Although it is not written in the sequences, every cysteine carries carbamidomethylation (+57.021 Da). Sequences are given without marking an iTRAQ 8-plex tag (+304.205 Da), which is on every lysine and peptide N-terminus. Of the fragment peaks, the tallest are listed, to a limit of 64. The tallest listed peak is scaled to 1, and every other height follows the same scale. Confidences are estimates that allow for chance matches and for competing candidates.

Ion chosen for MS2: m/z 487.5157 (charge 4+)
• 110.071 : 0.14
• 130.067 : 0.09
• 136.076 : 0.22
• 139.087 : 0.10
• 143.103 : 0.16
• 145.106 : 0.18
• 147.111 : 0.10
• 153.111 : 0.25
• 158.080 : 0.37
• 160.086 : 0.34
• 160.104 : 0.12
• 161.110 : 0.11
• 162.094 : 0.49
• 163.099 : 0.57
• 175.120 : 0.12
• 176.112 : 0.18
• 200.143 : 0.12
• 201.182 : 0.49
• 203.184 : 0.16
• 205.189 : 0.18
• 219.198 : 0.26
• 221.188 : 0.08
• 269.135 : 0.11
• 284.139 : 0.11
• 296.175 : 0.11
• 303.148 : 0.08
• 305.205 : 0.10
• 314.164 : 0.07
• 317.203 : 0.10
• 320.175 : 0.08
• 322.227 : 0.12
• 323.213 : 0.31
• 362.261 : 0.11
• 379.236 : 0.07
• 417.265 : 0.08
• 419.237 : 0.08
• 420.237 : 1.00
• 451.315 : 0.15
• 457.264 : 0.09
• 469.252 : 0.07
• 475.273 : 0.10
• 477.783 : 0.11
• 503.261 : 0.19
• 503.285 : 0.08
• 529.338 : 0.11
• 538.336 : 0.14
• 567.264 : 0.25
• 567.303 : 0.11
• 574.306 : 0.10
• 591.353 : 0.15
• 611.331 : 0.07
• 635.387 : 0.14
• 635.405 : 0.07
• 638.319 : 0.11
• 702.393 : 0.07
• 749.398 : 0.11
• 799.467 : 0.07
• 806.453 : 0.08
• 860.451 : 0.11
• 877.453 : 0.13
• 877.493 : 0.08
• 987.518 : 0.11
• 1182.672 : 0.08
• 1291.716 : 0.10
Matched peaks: y1+ +K (451.315); y2+ +S (538.336); y3+ +P (635.405); y5++ +YR (477.783); y7++ +NI (591.353); b1+ +D (420.237); b2+ +M[Oxidation] (567.264); b3+ +A (638.319); y8-H2O+ (1291.716); b3-CH4SO+ (574.306); imm. Y (136.076)
Suggested sequence: DM[Oxidation]AQNIYRPSK [99%]
Modifications: oxidation on M2
Molecular formula: C70[13C]14H139N23[15N]2O25S
Precursor error: -8.6 ppm
Species: Felis catus
Measured neutral mass: 1946.034 Da

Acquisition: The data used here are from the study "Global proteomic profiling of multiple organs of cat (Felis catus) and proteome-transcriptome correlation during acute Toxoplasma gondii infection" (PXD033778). The sample material stems from Felis catus. The sample: time: 7 days post-infection. The protease here was trypsin. Instrument of acquisition: TripleTOF 5600.